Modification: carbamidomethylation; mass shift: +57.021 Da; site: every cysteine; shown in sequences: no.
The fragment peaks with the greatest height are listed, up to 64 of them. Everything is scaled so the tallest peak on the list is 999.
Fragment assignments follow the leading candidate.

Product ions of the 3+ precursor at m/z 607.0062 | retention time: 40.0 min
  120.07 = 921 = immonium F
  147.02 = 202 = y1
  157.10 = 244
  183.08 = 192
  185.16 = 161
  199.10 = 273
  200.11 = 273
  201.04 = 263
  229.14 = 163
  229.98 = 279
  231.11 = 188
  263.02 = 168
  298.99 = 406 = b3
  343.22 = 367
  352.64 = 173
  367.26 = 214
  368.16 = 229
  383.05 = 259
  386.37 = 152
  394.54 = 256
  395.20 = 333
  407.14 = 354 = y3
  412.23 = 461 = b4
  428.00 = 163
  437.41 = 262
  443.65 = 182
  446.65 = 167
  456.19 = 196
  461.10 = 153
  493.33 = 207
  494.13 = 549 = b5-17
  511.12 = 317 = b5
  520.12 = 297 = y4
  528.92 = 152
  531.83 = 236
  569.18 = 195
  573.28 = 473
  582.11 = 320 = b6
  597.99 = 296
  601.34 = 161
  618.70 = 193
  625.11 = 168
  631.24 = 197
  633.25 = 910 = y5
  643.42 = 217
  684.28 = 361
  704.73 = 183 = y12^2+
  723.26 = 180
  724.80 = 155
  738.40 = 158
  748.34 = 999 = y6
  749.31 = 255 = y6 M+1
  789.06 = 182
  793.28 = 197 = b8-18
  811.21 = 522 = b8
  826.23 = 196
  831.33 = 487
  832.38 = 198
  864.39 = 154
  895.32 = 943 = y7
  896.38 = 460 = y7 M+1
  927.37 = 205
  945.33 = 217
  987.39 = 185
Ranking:
* QVAIVADNIFDLLM[+15.9949]LK (prob. 98%)
Share of listed intensity explained: 44%
Backbone bonds with an ion: 11 of 15

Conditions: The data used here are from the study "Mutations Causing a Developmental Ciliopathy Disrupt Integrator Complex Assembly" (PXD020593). Organisms in this study: Drosophila melanogaster and Homo sapiens. Sample details: strain: S2. The peptides result from digestion with trypsin. The experiment used Orbitrap Fusion as its mass spectrometer. Low-resolution MS/MS; allow 0.5 m/z on fragment masses.